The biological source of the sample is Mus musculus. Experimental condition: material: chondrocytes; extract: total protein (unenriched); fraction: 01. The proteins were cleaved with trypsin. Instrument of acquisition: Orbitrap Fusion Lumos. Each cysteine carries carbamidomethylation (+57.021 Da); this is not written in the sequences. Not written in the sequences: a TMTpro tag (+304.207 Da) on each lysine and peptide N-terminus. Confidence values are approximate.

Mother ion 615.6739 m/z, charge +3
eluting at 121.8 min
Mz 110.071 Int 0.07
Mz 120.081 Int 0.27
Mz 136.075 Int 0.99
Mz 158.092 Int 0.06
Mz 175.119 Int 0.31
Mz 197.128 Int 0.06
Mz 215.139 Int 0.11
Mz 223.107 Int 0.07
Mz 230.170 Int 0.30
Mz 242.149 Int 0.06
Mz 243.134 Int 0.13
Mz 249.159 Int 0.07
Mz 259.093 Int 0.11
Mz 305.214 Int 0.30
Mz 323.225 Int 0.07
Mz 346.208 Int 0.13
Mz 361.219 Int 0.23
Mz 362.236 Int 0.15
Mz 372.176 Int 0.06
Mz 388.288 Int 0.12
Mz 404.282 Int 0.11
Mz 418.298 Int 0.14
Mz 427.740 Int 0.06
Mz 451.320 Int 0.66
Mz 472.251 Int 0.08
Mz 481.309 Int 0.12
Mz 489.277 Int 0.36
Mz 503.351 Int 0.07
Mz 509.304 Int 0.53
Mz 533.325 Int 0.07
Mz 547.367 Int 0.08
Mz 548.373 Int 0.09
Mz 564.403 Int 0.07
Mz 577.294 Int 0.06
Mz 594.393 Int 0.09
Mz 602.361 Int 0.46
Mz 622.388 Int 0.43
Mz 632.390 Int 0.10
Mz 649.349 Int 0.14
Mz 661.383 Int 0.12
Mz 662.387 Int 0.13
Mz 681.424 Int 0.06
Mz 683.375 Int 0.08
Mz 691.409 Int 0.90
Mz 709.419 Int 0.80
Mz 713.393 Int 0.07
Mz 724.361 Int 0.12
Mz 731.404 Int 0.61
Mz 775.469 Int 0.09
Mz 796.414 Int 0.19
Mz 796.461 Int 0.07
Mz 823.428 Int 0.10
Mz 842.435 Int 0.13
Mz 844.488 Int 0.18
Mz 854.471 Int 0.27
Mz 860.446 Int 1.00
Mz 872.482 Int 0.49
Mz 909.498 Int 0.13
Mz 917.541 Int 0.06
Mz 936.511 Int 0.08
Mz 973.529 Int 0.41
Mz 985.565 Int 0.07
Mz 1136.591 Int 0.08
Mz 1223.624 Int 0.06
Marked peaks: 175.119 y1 +R; 361.219 y3 +SV; 489.277 y4 +Q; 602.361 y5 +I; 731.404 y6 +E; 860.446 y7 +E; 973.529 y8 +L; 1136.591 y9 +Y; 1223.624 y10 +S; 362.236 b1 +G; 509.304 b2 +F; 622.388 b3 +L; 709.419 b4 +S; 872.482 b5 +Y; 985.565 b6 +L; 158.092 y1-NH3; 472.251 y4-NH3; 713.393 y6-H2O; 842.435 y7-H2O; 691.409 b4-H2O; 854.471 b5-H2O; 481.309 a2; 594.393 a3; 681.424 a4; 844.488 a5; 215.139 int. LE-CO; 242.149 int. IQ; 243.134 int. LE; 259.093 int. EE; 372.176 int. LEE; 120.081 imm(F); 136.075 imm(Y); 305.214 intact tag
Candidate: GFLSYLEEIQSVR (confidence 99%)
Calculated mass: 1844.0005 Da
Intensity explained: 73%
Bond coverage: 11 of 12